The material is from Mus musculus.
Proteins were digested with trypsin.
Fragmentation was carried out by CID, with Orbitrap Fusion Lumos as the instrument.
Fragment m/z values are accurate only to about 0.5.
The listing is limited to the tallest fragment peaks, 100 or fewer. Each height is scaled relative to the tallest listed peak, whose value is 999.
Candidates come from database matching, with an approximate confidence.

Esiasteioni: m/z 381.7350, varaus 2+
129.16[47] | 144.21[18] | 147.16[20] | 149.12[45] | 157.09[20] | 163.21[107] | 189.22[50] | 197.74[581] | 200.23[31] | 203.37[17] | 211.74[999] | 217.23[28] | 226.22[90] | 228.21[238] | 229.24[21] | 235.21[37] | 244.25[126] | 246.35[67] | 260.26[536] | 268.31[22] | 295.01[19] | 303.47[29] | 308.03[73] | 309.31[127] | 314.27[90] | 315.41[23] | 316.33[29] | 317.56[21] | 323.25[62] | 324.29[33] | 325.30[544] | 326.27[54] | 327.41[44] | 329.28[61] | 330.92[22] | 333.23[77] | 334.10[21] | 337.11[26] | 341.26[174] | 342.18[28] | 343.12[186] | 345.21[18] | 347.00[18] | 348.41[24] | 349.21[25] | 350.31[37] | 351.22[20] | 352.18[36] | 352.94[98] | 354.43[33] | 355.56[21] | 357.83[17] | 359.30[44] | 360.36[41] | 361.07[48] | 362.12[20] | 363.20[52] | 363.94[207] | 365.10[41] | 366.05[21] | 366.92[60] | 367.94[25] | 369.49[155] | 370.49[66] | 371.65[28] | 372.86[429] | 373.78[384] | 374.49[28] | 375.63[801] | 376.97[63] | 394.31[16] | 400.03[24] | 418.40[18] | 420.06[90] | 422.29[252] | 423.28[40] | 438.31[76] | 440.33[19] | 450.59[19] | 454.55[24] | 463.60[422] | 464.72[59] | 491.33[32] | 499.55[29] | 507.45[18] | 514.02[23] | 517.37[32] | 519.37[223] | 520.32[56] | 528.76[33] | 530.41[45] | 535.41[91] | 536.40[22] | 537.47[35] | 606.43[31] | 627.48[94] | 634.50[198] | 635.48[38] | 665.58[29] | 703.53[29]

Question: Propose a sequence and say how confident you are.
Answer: RAPPPPK
Est. probability: 99%

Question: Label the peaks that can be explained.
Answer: [(147.16, "y1"), (200.23, "a2"), (211.74, "b4^2"), (226.22, "y2-H2O"), (228.21, "b2"), (244.25, "y2"), (260.26, "b5^2"), (323.25, "y3-H2O"), (325.30, "b3"), (341.26, "y3"), (372.86, "precursor-H2O^2"), (422.29, "b4"), (423.28, "b4 13C"), (438.31, "y4"), (519.37, "b5"), (520.32, "b5 13C"), (535.41, "y5"), (536.40, "y5 13C"), (606.43, "y6")]

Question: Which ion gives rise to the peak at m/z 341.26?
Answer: The ion y3 accounts for m/z 341.26: the last 3 residues (PPK), charge 1+.

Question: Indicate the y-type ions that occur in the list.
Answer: y1, y2, y3, y4, y5 and y6.

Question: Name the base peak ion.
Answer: The annotation at m/z 211.74 is b4^2, which stands for the first 4 residues (RAPP), charge 2+.

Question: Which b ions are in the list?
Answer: b2, b3, b4 and b5.